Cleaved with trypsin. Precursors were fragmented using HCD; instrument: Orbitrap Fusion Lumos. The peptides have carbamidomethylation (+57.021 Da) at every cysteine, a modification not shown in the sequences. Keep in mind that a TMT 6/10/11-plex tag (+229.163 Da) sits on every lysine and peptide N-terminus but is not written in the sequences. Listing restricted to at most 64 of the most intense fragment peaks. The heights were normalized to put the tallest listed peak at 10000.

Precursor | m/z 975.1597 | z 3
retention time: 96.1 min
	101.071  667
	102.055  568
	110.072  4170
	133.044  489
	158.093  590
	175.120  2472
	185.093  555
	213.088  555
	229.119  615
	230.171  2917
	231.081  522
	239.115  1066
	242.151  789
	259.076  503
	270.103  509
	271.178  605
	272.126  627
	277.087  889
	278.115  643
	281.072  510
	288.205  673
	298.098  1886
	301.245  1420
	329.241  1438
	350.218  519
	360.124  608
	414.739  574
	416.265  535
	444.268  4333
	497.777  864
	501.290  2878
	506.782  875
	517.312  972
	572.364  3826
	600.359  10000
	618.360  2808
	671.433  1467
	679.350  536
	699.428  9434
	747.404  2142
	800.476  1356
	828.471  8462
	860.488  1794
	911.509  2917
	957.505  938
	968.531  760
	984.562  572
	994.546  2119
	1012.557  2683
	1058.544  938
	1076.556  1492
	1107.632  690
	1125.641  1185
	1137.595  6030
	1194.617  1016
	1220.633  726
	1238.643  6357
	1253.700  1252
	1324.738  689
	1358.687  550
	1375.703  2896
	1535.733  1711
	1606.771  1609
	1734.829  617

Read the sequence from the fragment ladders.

Converting the precursor at m/z 975.1597 (3+) to neutral mass gives 2922.457 Da.

The y series is read from the C-terminus and starts from water plus a proton (19.018):
y1 175.120: +156.102 = R
y2 288.205: +113.085 = L/I
y3 416.265: +128.060 = Q
y4 517.312: +101.047 = T
y5 618.360: +101.048 = T
y6 747.404: +129.044 = E
y7 860.488: +113.084 = L/I
y9 1137.595: +277.107 = a gap that may be N + Y (this step gives no order)
y10 1238.643: +101.048 = T
y11 1375.703: +137.060 = H
y12 1535.733: +160.030 = C(+57.02)
y13 1606.771: +71.038 = A
y14 1734.829: +128.058 = Q
Intact peptide (MH+) less the final y ion: 1188.64 = unidentified residues

In the b series, reading runs from the N-terminus and begins at a proton (1.007):
b1 329.241: +328.234 = V with the terminal +229.16
b2 444.268: +115.027 = D
b3 501.290: +57.022 = G
b4 600.359: +99.069 = V
b5 699.428: +99.069 = V
b6 828.471: +129.043 = E
b8 1076.556: +248.085 = a gap that may be M(+15.99) + T (this step gives no order)

Joining the ladders at b 1076.556 and y 1734.829: 113.09 = L/I

What the steps support is VDGVVE[gap 248.085]LQACHT[gap 277.107]LETTQLR; they leave the rest open. Mass does not tell L from I, so L stands for either.

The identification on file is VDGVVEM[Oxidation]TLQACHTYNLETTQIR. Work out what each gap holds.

248.085: M[Oxidation]T, 248.083 by calculation
277.107: YN, 277.106 by calculation
Total: 2922.442 Da calculated, 2922.457 Da from the precursor.

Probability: 0.95
Peak annotations:
175.12	y1
288.21	y2
416.27	y3
517.31	y4
618.36	y5
747.40	y6
860.49	y7
1137.60	y9
1238.64	y10
1375.70	y11
1535.73	y12
1606.77	y13
1734.83	y14
329.24	b1
444.27	b2
501.29	b3
600.36	b4
699.43	b5
828.47	b6
1076.56	b8
158.09	y1-NH3
271.18	y2-NH3
1220.63	y10-H2O
1358.69	y11-NH3
679.35	y11-H2O²⁺
911.51	b7-CH4SO
957.51	b7-H2O
1012.56	b8-CH4SO
1058.54	b8-H2O
1125.64	b9-CH4SO
1253.70	b10-CH4SO
1324.74	b11-CH4SO
301.25	a1
572.36	a4
671.43	a5
800.48	a6
229.12	int. VE
239.12	int. HT
242.15	int. LQ
259.08	int. EM[Oxidation]-H2O
270.10	int. CH-CO
272.13	int. DGV
277.09	int. EM[Oxidation]
278.12	int. YN
298.10	int. CH
101.07	Q immonium
102.06	E immonium
110.07	H immonium
133.04	C(cam) immonium
230.17	tag ion